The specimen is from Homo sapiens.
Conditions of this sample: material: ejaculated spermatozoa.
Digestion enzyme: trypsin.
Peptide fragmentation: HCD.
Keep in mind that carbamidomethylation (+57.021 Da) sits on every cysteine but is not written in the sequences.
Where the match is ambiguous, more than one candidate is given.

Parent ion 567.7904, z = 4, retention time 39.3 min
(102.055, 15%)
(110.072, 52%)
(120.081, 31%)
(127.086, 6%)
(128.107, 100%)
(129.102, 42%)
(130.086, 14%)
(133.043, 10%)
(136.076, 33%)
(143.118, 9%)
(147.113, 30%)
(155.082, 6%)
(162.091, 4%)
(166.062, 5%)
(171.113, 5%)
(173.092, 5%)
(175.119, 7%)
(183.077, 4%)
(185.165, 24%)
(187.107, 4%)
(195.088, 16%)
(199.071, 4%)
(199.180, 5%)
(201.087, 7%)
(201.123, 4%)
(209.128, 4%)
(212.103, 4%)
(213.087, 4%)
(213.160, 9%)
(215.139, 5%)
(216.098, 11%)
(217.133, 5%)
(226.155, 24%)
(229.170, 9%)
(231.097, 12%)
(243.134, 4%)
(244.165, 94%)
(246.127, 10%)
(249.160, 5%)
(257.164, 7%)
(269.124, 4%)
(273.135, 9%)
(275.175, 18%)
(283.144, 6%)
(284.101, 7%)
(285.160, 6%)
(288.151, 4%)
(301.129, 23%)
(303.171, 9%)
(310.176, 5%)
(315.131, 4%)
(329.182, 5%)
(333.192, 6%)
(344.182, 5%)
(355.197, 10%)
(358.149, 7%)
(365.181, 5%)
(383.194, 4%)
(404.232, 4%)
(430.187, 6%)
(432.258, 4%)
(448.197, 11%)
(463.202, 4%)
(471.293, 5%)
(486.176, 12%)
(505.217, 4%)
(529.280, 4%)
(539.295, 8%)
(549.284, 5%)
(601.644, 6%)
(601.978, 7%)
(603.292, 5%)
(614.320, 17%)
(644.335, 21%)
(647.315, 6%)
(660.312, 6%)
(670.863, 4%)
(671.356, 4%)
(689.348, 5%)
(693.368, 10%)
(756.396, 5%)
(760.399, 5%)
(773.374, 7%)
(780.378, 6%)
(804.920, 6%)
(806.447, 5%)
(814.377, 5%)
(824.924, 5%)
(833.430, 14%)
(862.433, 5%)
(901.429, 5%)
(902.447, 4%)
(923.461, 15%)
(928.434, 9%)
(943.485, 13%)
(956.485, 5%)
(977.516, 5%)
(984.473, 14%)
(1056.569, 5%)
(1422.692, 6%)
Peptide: [Acetyl]-LFYHGPGNLGIRPDQTSEPK, 0.99
Elemental formula: C102H154N28O31
Matched intensity: 63%
Protein match: NADH-cytochrome b5 reductase 2 (CYB5R2, Q6BCY4)
Protein positions: 124-143
Organism: Homo sapiens
Measured neutral mass: 2267.132 Da
Order not shown by the fragments: L1-F2, G7-N8, G10-R12, P13-D14, Q15-S17
Ion assignments: 102.06 = imm. E | 110.07 = imm. H | 120.08 = imm. F | 127.09 = internal GP-CO | 128.11 = a1 | 129.10 = y1-H2O | 130.09 = y1-NH3 | 136.08 = imm. Y | 143.12 = internal LG-CO | 147.11 = y1 | 155.08 = internal GP | 171.11 = internal LG | 187.11 = y3^2 | 195.09 = internal HG | 212.10 = internal GPG | 213.09 = internal PD | 226.16 = y2-H2O | 244.17 = y2 | 269.12 = internal PGN | 273.14 = internal YH-CO | 275.18 = a2 | 285.16 = b2-H2O | 301.13 = internal YH | 303.17 = b2 | 355.20 = y3-H2O | 358.15 = internal YHG | 448.20 = internal FYH | 505.22 = internal FYHG | 601.64 = y17^3 | 601.98 = y17^3 13C | 603.29 = b4 | 614.32 = y11^2 | 660.31 = b5 | 670.86 = y12^2 | 689.35 = y6 | 756.40 = y14^2 | 804.92 = y15^2 | 824.92 = y16-NH3^2 | 833.43 = y16^2 | 901.43 = y8 | 928.43 = b8